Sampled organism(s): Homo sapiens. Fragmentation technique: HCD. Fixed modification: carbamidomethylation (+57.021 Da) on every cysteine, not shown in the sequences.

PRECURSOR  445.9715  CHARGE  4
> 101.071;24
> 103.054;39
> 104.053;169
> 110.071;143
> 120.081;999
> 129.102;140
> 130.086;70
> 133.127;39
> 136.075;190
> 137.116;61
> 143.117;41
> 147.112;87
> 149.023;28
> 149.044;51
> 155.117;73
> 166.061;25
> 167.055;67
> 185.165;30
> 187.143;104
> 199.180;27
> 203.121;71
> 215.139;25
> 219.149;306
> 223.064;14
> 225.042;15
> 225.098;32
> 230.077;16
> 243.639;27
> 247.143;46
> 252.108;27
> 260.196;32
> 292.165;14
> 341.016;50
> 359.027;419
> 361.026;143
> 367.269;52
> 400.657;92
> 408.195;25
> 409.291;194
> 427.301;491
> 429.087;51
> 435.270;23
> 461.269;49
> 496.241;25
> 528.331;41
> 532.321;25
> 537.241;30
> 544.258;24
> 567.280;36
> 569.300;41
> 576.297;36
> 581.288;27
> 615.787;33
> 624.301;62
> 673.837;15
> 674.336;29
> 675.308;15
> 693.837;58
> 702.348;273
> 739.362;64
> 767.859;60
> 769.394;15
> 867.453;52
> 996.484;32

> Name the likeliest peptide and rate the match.
* FVMGVNHEKYDNSLK (almost certain, 99%)

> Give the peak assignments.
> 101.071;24 unknown
> 103.054;39 unknown
> 104.053;169 imm M
> 110.071;143 imm H
> 120.081;999 imm F
> 129.102;140 y1-H2O
> 130.086;70 y1-NH3
> 133.127;39 unknown
> 136.075;190 imm Y
> 137.116;61 unknown
> 143.117;41 unknown
> 147.112;87 y1
> 149.023;28 unknown
> 149.044;51 unknown
> 155.117;73 unknown
> 166.061;25 unknown
> 167.055;67 unknown
> 185.165;30 unknown
> 187.143;104 unknown
> 199.180;27 unknown
> 203.121;71 unknown
> 215.139;25 unknown
> 219.149;306 a2
> 223.064;14 unknown
> 225.042;15 unknown
> 225.098;32 unknown
> 230.077;16 internal-DN
> 243.639;27 unknown
> 247.143;46 b2
> 252.108;27 internal-NH
> 260.196;32 y2
> 292.165;14 internal-KY
> 341.016;50 unknown
> 359.027;419 unknown
> 361.026;143 unknown
> 367.269;52 unknown
> 400.657;92 unknown
> 408.195;25 internal-GVNH
> 409.291;194 unknown
> 427.301;491 unknown
> 429.087;51 unknown
> 435.270;23 unknown
> 461.269;49 y4
> 496.241;25 unknown
> 528.331;41 unknown
> 532.321;25 unknown
> 537.241;30 unknown
> 544.258;24 unknown
> 567.280;36 y9²⁺
> 569.300;41 unknown
> 576.297;36 y5
> 581.288;27 unknown
> 615.787;33 y10-NH3²⁺
> 624.301;62 y10²⁺
> 673.837;15 y11²⁺
> 674.336;29 unknown
> 675.308;15 unknown
> 693.837;58 y12-NH3²⁺
> 702.348;273 y12²⁺
> 739.362;64 y6
> 767.859;60 y13²⁺
> 769.394;15 unknown
> 867.453;52 y7
> 996.484;32 unknown

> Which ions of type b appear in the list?
b2.

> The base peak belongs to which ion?
The peak at m/z 120.081 is the ion imm F, which here means the immonium ion of phenylalanine.

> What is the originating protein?
Glyceraldehyde-3-phosphate dehydrogenase (GAPDH, P04406), residues 131 to 145.